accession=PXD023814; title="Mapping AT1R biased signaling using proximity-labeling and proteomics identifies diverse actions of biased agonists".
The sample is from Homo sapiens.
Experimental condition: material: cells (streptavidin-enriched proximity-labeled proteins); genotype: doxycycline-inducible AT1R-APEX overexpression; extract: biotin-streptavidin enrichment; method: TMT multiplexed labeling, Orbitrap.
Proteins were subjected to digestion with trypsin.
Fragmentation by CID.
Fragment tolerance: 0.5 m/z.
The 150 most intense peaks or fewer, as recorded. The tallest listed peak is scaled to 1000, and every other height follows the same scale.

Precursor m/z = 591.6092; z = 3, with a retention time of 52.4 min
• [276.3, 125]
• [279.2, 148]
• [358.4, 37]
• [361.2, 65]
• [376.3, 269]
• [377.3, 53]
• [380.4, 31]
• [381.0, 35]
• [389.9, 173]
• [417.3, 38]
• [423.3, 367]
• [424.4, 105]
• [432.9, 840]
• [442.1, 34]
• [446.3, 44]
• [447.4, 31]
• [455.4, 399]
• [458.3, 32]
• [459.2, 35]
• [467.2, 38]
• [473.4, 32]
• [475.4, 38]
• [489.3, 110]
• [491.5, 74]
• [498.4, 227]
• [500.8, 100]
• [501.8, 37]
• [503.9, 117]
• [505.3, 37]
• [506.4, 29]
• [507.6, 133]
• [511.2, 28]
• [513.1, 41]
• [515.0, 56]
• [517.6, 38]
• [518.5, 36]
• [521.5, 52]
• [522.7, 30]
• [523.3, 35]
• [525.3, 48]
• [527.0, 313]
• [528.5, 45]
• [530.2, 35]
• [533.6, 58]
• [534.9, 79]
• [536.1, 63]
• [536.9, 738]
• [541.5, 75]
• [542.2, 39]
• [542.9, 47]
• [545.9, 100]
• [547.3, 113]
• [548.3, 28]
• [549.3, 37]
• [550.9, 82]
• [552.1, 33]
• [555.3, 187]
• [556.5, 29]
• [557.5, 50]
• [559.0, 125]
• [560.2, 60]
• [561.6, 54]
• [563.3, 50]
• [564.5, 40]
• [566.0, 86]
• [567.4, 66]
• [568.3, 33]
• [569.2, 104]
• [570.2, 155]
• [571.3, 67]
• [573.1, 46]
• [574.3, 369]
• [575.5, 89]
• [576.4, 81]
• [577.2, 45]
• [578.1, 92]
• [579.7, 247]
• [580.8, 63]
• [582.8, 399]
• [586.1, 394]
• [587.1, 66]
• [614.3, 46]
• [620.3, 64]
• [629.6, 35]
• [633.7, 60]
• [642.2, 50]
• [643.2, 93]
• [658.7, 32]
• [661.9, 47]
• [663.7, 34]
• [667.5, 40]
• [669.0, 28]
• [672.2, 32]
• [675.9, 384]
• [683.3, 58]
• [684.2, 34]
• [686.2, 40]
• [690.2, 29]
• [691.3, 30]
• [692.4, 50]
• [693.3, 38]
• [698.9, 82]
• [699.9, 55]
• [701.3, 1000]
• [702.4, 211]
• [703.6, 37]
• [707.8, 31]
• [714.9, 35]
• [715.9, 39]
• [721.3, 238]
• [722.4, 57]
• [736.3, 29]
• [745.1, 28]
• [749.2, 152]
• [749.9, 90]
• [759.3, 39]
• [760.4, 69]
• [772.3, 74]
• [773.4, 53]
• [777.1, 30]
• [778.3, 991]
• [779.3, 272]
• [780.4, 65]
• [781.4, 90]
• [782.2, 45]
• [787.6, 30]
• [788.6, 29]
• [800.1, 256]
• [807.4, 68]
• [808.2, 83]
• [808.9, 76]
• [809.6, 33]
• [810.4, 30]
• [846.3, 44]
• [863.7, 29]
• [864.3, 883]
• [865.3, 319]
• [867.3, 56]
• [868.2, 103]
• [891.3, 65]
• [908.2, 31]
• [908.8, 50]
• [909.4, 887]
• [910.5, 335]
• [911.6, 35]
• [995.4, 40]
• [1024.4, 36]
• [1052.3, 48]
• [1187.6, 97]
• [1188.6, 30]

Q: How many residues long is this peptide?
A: It contains 12 residues.

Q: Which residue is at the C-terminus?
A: Arginine, symbol R.

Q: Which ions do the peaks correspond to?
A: y2 (276.3), y3 (423.3), y5 (701.3), y6 (864.3), y6++ (432.9), y7 (995.4), y7++ (498.4), y8 (1052.3), y8++ (527.0), b2 (459.2), b3 (574.3), b4 (721.3), b5 (778.3), b6 (909.4), b6++ (455.4), b7++ (536.9), b8 (1187.6), b9++ (675.9), b10++ (749.2), b11++ (800.1), y4-NH3 (569.2), y7-H2O++ (489.3), y3 13C (424.4), y5 13C (702.4), b4 13C (722.4), b5 13C (779.3), y6 13C (865.3), b6 13C (910.5), b8 13C (1188.6)

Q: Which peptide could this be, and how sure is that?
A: (+229.16)-QTDFGMYDYFTR
Probability correct: 99%
Runners-up: none

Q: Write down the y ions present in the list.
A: y2, y3, y5, y6, y7 and y8.

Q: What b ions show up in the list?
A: b2, b3, b4, b5, b6, b7, b8, b9, b10 and b11.

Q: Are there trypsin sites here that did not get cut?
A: It has none.

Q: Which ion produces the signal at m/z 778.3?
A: Ion: b5. m/z: 778.3. Corresponds to the first 5 residues (QTDFG), charge 1+.